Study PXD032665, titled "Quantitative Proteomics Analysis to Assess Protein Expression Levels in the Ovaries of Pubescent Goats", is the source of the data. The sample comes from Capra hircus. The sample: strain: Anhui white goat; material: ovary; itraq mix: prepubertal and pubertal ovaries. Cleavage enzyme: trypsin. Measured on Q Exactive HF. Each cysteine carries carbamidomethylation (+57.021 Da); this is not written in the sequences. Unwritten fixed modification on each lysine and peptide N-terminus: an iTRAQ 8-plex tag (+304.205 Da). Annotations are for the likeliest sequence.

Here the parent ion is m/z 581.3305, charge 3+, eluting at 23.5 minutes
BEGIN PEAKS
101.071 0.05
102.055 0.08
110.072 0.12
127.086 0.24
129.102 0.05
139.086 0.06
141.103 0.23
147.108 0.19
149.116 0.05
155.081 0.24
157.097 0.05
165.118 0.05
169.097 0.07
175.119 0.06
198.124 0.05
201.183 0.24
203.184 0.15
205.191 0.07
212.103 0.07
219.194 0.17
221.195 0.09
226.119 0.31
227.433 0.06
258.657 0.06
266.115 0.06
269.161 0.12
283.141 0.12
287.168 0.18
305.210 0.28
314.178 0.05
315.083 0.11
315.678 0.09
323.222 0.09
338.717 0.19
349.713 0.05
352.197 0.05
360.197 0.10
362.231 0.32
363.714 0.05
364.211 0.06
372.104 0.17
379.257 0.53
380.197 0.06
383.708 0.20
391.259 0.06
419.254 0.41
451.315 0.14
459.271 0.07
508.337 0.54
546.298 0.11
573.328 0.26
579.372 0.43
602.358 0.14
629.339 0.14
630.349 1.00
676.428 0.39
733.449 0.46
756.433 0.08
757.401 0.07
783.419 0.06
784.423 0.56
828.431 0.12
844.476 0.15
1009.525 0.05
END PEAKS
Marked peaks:
y1 +K: 451.315
y2 +G: 508.337
y3 +A: 579.372
y4 +P: 676.428
y4^2: 338.717
y5 +G: 733.449
b1 +G: 362.231
b2 +G: 419.254
b4 +PG: 573.328
b5 +G: 630.349
b7 +PG: 784.423
b9 +PQ: 1009.525
y6-17: 844.476
a2: 391.259
a5: 602.358
int(GP-28): 127.086
int(PA-28): 141.103
int(GP): 155.081
int(PA): 169.097
int(PQ-28): 198.124
int(GPG): 212.103
int(PQ): 226.119
int(GPQ): 283.141
imm(Q): 101.071
tag ion: 305.210
Proposed sequence: GGPGGPGPQGPAGK
Certainty: 99%
Competing matches: nothing close
Mods: only the fixed ones
Calculated mass: 1740.9732 Da
Explained intensity: 62%
Order taken from the database: P3-G4, P6-G7, P8-Q9